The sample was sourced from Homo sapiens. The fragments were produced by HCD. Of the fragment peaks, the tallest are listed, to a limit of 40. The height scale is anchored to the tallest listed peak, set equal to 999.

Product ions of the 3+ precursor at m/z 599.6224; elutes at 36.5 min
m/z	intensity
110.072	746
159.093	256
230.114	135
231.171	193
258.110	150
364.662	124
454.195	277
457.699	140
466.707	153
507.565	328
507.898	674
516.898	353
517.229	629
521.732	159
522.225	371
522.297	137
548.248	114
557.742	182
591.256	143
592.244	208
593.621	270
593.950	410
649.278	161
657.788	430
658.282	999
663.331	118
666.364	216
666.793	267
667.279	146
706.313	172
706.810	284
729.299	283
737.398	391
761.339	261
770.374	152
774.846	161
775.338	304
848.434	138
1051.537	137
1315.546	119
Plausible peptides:
#1 QEVDHHWQASGGPHIV [99%]
Modifications: none
Calculated monoisotopic mass: 1795.8390 Da
Error: +3.5 ppm
Explained intensity: 74%
Cleavages seen: 8 of 15
From protein: MAP kinase-activated protein kinase 3 (MAPKAPK3, Q16644)
Measured neutral mass: 1795.845 Da
What each peak is:
mz,ion
110.072,imm. H
159.093,imm. W
230.114,a2+
231.171,y2+
258.110,b2+
364.662,b6-H2O++
454.195,b4-H2O+
457.699,b7-H2O++
466.707,b7++
521.732,b8-H2O++
522.225,b8-NH3++
557.742,b9-NH3++
591.256,b5-H2O+
592.244,b5-NH3+
593.621,parent-H2O+++
593.950,parent-NH3+++
657.788,b12-H2O++
658.282,b12-NH3++
663.331,y12++
666.364,y7+
666.793,b12++
706.313,b13-H2O++
706.810,b13-NH3++
729.299,b6-NH3+
737.398,y8+
770.374,y14++
774.846,b14-H2O++
775.338,b14-NH3++
848.434,y9-NH3+
1051.537,y10+
1315.546,b12-NH3+